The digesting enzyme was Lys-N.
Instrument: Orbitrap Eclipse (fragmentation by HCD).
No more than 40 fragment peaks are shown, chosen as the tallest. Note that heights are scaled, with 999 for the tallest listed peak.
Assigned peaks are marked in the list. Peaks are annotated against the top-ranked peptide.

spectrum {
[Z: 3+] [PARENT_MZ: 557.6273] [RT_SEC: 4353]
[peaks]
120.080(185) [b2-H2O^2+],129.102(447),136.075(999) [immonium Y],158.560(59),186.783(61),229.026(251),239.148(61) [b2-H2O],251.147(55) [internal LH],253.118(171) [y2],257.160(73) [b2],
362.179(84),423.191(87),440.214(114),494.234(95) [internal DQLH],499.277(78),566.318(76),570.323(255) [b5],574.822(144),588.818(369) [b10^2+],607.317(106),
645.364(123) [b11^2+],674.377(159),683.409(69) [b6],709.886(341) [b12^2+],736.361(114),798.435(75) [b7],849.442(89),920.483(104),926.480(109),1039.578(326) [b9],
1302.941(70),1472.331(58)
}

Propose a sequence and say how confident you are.
KQLEAIDQLHLEYA
Conf.: 0.99

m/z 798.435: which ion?
You are looking at b7 at m/z 798.435, which corresponds to the first 7 residues (KQLEAID), charge 1+.

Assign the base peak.
The ion at m/z 136.075 is immonium Y, corresponding to the immonium ion of tyrosine.